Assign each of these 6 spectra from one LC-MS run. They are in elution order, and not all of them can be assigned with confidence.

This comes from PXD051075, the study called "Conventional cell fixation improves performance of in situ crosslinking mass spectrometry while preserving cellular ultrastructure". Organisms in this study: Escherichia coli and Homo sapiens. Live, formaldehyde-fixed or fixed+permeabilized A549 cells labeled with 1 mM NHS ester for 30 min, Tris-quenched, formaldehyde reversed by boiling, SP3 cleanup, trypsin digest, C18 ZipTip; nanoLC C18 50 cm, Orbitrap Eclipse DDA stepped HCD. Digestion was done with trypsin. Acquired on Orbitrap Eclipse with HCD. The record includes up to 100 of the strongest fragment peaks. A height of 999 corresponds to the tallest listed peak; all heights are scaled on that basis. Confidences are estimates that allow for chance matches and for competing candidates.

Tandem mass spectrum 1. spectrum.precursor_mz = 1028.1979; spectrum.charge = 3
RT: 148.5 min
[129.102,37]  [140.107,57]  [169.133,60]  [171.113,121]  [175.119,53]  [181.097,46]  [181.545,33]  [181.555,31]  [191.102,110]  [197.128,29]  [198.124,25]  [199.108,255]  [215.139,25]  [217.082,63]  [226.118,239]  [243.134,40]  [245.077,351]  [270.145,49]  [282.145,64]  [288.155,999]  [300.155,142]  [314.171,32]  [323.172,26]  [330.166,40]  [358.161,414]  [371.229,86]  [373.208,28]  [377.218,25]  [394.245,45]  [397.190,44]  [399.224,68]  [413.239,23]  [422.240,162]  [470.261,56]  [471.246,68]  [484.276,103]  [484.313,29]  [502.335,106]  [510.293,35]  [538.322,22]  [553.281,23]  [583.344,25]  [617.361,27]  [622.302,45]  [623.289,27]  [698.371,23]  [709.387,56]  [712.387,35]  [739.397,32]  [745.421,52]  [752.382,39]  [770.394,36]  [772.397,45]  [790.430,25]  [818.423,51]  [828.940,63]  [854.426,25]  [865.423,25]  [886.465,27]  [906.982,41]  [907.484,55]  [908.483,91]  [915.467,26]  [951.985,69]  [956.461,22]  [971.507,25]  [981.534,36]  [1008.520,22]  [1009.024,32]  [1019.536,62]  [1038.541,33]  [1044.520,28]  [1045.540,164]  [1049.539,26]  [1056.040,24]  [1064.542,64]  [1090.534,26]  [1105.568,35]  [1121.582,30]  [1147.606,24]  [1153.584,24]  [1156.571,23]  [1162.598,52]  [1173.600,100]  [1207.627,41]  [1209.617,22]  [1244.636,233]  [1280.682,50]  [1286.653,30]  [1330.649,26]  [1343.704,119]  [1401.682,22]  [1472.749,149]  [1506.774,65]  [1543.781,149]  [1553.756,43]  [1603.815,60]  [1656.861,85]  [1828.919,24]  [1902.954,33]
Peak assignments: 191.102 [y2 +TA], 288.155 [y3 +P], 484.276 [y5 +PV], 709.387 [y7 +PQ], 1008.520 [y10 +PAM], 1105.568 [y11 +P], 1207.627 [y23²⁺], 245.077 [b2 +DE], 358.161 [b3 +I], 471.246 [b4 +L], 770.394 [b7 +PTT], 270.145 [y3-H2O], 752.382 [b7-H2O], 217.082 [a2], 330.166 [a3], 282.145 [int. PTT-H2O], 300.155 [int. PTT], 323.172 [int. PQP], 397.190 [int. PPAM], 399.224 [int. TPIS], 413.239 [int. LPTT], 422.240 [int. PQPV], 510.293 [int. PTTPI], 622.302 [int. PPAMPQ], 623.289 [int. PEPPAM]
Suggested sequence: DEILPTTPISEQKGGK(+57.02)PEPPAMPQPVPTA
Reliability: 0.15
Lower-ranked matches: DEILPTTPISEQK(+57.02)GGKPEPPAMPQPVPTA (0.15)
The site of the modification is ambiguous.

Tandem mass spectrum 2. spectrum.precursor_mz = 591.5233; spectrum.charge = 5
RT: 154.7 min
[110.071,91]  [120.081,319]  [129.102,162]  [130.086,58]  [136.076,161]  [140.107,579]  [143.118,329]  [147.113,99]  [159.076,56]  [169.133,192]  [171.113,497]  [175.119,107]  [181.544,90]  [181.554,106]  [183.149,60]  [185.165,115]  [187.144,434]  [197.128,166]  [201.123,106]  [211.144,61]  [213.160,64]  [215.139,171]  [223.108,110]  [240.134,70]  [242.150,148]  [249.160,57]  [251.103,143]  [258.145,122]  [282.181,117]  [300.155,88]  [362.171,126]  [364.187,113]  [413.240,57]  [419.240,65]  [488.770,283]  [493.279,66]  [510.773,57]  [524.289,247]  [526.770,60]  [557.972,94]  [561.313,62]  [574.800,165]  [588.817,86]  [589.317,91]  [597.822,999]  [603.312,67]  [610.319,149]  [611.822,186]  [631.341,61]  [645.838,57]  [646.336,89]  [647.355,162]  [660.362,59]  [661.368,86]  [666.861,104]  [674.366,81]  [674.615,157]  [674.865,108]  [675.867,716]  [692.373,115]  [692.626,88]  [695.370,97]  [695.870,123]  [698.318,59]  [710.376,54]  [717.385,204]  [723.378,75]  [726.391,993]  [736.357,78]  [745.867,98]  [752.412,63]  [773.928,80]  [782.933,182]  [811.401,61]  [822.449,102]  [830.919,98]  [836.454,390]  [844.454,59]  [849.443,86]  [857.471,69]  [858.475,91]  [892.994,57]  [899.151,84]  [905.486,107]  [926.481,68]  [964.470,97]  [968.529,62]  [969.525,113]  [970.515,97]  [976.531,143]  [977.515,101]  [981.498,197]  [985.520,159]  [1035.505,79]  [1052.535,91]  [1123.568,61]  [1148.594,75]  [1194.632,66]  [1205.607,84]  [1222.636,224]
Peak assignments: 147.113 [y1 +K], 723.378 [y7], 976.531 [y9 +PR], 488.770 [y9²⁺], 524.289 [y10²⁺ +A], 1194.632 [y11 +F], 597.822 [y11²⁺], 647.355 [y12²⁺ +V], 675.867 [y13²⁺ +G], 726.391 [y14²⁺ +T], 782.933 [y15²⁺ +L], 171.113 [b2 +VA], 242.150 [b3 +A], 1205.607 [b10], 603.312 [b10²⁺], 695.370 [b11²⁺ +K(+56.03)], 692.373 [b18³⁺], 129.102 [y1-H2O], 130.086 [y1-NH3], 588.817 [y11-H2O²⁺], 666.861 [y13-H2O²⁺], 717.385 [y14-H2O²⁺], 773.928 [y15-H2O²⁺], 143.118 [a2], 159.076 [int. TG], 187.144 [int. LT-CO], 197.128 [int. LT-H2O], 215.139 [int. LT], 240.134 [int. AAP], 258.145 [int. TGV], 282.181 [int. PK(+56.03)], 300.155 [int. DK(+56.03)], 413.240 [int. LDK(+56.03)], 419.240 [int. PK(+56.03)H], 736.357 [int. PK(+56.03)HWM], 849.443 [int. PK(+56.03)HWML], 110.071 [imm H], 120.081 [imm F], 589.317 [y11-H2O²⁺ isotope], 695.870 [b11²⁺ isotope]
Suggested sequence: VAAPK(+56.03)HWMLDK(+56.03)LTGVFAPRPSTGPHK
Reliability: 0.85
Lower-ranked matches: none close
Mods: propionylation on K5 and propionylation on K11; Elemental formula: C137H213N37O34S; Precursor mass error: +0.2 ppm; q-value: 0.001

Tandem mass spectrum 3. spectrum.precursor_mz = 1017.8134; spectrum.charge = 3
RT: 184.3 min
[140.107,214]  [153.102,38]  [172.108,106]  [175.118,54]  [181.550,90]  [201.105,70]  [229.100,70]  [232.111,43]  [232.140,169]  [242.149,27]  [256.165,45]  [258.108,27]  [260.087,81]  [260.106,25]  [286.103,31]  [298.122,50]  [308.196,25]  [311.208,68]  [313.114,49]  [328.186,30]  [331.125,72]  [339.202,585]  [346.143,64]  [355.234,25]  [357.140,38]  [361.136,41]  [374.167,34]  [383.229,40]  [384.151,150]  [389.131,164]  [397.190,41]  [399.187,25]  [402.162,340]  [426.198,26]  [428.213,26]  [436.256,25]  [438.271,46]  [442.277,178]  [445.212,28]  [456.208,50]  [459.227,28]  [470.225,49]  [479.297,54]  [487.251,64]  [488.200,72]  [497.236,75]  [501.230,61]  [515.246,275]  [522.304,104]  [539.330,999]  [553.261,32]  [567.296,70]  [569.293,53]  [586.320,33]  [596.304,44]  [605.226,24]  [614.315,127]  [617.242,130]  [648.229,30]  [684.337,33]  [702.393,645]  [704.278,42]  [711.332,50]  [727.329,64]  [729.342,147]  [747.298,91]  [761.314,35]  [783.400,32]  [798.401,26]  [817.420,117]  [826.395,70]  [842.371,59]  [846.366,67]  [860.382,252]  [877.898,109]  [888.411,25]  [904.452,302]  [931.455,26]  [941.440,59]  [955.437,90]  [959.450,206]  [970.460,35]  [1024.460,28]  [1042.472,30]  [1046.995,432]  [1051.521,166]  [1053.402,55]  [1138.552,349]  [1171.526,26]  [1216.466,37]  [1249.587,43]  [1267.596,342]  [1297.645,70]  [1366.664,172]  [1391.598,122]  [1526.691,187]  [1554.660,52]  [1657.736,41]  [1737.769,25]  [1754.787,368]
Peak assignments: 175.118 [y1 +R], 232.140 [y2 +G], 442.277 [y4 +PL], 539.330 [y5 +P], 702.393 [y6 +Y], 817.420 [y7 +D], 904.452 [y8 +S], 1051.521 [y9 +F], 1138.552 [y10 +S], 1267.596 [y11 +E], 1366.664 [y12 +V], 1526.691 [y13 +C(+57.02)], 1657.736 [y14 +M], 1754.787 [y15 +P], 877.898 [y15²⁺], 1046.995 [y18²⁺ +PGK(+56.03)], 260.087 [b3 +SGD], 331.125 [b4 +A], 402.162 [b5 +A], 515.246 [b6 +I], 614.315 [b7 +V], 729.342 [b8 +D], 860.382 [b9 +M], 959.450 [b10 +V], 1297.645 [b13 +PGK(+56.03)], 522.304 [y5-NH3], 1249.587 [y11-H2O], 1737.769 [y15-NH3], 313.114 [b4-H2O], 384.151 [b5-H2O], 497.236 [b6-H2O], 596.304 [b7-H2O], 711.332 [b8-H2O], 842.371 [b9-H2O], 941.440 [b10-H2O], 374.167 [a5], 487.251 [a6], 586.320 [a7], 931.455 [a10], 201.105 [int. PM-CO], 229.100 [int. PM], 232.111 [int. C(+57.02)V-CO], 242.149 [int. GK(+56.03)], 256.165 [int. AAI], 258.108 [int. DAA], 260.106 [int. C(+57.02)V], 308.196 [int. PPL], 328.186 [int. IVD], 339.202 [int. PGK(+56.03)], 346.143 [int. VDM], 355.234 [int. AAIV], 389.131 [int. PMC(+57.02)], 436.256 [int. PGK(+56.03)P], 438.271 [int. VPGK(+56.03)], 445.212 [int. VDMV], 459.227 [int. IVDM], 488.200 [int. PMC(+57.02)V], 567.296 [int. PGK(+56.03)PM], 617.242 [int. PMC(+57.02)VE], 704.278 [int. PMC(+57.02)VES], 727.329 [int. PGK(+56.03)PMC(+57.02)]
Suggested sequence: SGDAAIVDMVPGK(+56.03)PMC(+57.02)VESFSDYPPLGR
Reliability: 0.90
Lower-ranked matches: none close
Mods: propionylation on K13 and carbamidomethylation on C16; Elemental formula: C133H207N33O43S3; Precursor mass error: -0.1 ppm; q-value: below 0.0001

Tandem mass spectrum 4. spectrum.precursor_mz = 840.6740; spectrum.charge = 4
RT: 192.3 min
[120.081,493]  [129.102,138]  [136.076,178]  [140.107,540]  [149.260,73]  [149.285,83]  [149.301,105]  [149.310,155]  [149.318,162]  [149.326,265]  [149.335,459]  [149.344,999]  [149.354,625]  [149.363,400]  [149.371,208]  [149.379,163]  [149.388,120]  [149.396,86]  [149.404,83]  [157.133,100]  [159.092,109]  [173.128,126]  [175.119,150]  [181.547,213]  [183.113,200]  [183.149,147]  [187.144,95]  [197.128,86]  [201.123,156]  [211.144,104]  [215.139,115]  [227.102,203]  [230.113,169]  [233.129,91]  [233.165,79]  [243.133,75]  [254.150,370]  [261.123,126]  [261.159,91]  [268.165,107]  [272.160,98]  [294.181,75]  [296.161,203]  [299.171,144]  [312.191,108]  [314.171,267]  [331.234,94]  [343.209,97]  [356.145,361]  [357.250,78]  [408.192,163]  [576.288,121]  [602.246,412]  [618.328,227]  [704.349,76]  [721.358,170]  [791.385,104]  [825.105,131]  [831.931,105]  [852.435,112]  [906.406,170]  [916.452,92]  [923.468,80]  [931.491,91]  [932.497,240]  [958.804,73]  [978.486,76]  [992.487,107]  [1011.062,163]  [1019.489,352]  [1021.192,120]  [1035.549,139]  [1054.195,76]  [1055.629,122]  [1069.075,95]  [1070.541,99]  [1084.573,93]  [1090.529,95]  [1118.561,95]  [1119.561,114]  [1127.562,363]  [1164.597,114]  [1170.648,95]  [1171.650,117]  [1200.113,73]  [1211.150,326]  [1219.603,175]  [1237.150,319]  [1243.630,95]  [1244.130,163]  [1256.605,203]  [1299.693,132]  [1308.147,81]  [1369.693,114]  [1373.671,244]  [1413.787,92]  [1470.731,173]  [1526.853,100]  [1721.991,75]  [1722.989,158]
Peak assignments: 175.119 [y1 +R], 576.288 [y4 +THY], 704.349 [y5 +Q], 791.385 [y6 +S], 906.406 [y7 +D], 1019.489 [y8 +I], 1118.561 [y9 +V], 1219.603 [y10 +T], 1084.573 [y18²⁺], 1164.597 [y19²⁺ +C(+57.02)], 1200.113 [y20²⁺ +A], 1243.630 [y21²⁺ +S], 1308.147 [y22²⁺ +E], 1373.671 [y23²⁺ +M], 958.804 [y24³⁺ +Q], 992.487 [y25³⁺ +T], 201.123 [b2 +VT], 272.160 [b3 +A], 978.486 [b18²⁺], 183.113 [b2-H2O], 254.150 [b3-H2O], 173.128 [a2], 136.076 [imm Y], 1119.561 [y9 isotope], 1244.130 [y21²⁺ isotope]
Suggested sequence: VTALTQMESAC(+57.02)VTIHEALK(+57.02)TVIDSQTHYR
Reliability: 0.60
Lower-ranked matches: VTALTQMESAC(+57.02)VTIH(+57.02)EALKTVIDSQTHYR (0.10)
The site of the modification is ambiguous.

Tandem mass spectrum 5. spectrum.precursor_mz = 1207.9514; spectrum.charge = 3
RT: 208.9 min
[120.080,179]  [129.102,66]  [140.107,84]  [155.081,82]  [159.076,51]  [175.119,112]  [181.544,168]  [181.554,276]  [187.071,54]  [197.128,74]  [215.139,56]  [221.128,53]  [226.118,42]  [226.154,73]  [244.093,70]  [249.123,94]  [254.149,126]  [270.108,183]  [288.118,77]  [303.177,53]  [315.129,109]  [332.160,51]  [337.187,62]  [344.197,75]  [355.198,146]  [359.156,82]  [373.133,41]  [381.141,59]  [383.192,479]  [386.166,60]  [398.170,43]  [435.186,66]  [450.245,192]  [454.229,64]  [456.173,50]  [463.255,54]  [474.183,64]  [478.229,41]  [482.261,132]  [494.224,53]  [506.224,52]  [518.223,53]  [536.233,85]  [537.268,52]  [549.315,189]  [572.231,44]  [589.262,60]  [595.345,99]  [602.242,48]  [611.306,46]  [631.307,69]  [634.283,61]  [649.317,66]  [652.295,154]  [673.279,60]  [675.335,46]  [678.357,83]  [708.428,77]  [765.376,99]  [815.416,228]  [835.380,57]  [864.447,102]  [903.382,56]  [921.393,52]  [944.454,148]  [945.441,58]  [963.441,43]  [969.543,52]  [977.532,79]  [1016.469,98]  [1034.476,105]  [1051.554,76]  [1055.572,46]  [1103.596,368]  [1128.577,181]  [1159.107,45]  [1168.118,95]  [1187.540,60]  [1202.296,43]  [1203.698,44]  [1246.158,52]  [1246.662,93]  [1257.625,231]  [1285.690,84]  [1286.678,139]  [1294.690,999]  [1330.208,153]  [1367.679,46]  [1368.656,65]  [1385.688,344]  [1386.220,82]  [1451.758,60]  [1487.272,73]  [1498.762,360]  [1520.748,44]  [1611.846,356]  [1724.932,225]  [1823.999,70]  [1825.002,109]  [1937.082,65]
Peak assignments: 175.119 [y1 +R], 303.177 [y2 +Q], 450.245 [y3 +F], 549.315 [y4 +V], 678.357 [y5 +E], 815.416 [y6 +H], 944.454 [y7 +E], 1128.577 [y8 +K(+56.03)], 1257.625 [y9 +E], 1385.688 [y10 +Q], 1498.762 [y11 +L], 1611.846 [y12 +L], 1724.932 [y13 +L], 1823.999 [y14 +V], 1937.082 [y15 +I], 1103.596 [y18²⁺ +PGD], 1168.118 [y19²⁺ +E], 1246.158 [y21²⁺ +GV], 1294.690 [y22²⁺ +P], 1330.208 [y23²⁺ +A], 1451.758 [y25²⁺ +DQ], 1487.272 [y26²⁺ +A], 215.139 [b2 +IT], 463.255 [b4 +FT], 649.317 [b6 +GE], 835.380 [b8 +AD], 963.441 [b9 +Q], 1034.476 [b10 +A], 1367.679 [y10-H2O], 1368.656 [y10-NH3], 1159.107 [y19-H2O²⁺], 1285.690 [y22-H2O²⁺], 197.128 [b2-H2O], 344.197 [b3-H2O], 631.307 [b6-H2O], 1016.469 [b10-H2O], 155.081 [int. PG], 159.076 [int. TG], 187.071 [int. GE], 221.128 [int. TF-CO], 226.118 [int. APG], 244.093 [int. DQ], 249.123 [int. TF], 254.149 [int. PGV], 270.108 [int. PGD], 288.118 [int. TGE], 315.129 [int. ADQ], 359.156 [int. TGEA], 373.133 [int. GEAD], 383.192 [int. PGVE], 386.166 [int. ADQA], 435.186 [int. FTGE], 482.261 [int. PGDIV], 537.268 [int. PGVEPG], 595.345 [int. PGDIVL], 120.080 [imm F], 1246.662 [y21²⁺ isotope], 1825.002 [y14 isotope]
Suggested sequence: ITFTGEADQAPGVEPGDIVLLLQEK(+56.03)EHEVFQR
Reliability: 0.90
Lower-ranked matches: none close
Mods: propionylation on K25; Elemental formula: C162H253N41O53; Precursor mass error: -1.1 ppm; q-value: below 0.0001

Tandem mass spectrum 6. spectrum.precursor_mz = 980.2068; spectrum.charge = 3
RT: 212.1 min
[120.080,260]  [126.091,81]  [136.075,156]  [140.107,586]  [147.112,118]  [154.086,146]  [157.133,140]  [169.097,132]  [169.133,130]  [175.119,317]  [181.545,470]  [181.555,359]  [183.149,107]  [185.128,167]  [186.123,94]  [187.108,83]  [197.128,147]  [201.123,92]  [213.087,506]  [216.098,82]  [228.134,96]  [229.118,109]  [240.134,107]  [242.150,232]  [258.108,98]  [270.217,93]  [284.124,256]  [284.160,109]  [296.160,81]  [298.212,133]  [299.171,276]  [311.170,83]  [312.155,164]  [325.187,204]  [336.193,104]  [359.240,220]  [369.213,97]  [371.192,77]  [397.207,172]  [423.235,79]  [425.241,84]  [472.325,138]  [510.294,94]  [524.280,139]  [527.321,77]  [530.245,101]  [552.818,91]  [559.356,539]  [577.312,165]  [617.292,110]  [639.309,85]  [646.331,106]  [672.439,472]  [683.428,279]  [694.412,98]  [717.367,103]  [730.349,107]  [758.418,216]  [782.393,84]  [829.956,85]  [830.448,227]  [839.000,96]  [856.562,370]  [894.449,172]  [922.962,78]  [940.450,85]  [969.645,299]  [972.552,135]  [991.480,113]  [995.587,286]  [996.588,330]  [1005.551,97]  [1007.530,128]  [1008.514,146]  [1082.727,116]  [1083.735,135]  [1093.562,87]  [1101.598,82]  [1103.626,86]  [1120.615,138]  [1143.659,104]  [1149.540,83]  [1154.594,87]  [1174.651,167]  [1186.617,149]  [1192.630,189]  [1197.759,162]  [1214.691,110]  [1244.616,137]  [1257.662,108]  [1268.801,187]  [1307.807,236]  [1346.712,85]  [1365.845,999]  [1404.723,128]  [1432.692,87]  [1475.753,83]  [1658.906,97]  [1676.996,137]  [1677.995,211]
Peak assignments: 175.119 [y1 +R], 359.240 [y2 +K(+56.03)], 472.325 [y3 +L], 559.356 [y4 +S], 672.439 [y5 +L], 856.562 [y6 +K(+56.03)], 969.645 [y7 +L], 1082.727 [y8 +L], 1197.759 [y9 +D], 1268.801 [y10 +A], 1365.845 [y11 +P], 683.428 [y11²⁺], 1676.996 [y14 +PDV], 839.000 [y14²⁺], 242.150 [b3 +GAI], 371.192 [b4 +E], 991.480 [b9], 1149.540 [b11 +AS], 1143.659 [y20-H2O²⁺], 617.292 [b6-H2O], 1244.616 [b12-H2O], 284.124 [int. PAD], 312.155 [int. PDV], 369.213 [int. ASLP], 397.207 [int. PADL], 425.241 [int. LPDV], 510.294 [int. PADLL], 694.412 [int. PADLLK(+56.03)], 136.075 [imm Y], 1083.735 [y8 isotope], 1677.995 [y14 isotope]
Suggested sequence: GAIETYQEVASLPDVPADLLK(+56.03)LSLK(+56.03)R
Reliability: 0.90
Lower-ranked matches: none close
Mods: propionylation on K21 and propionylation on K25; Elemental formula: C133H220N32O42; Precursor mass error: -2.6 ppm; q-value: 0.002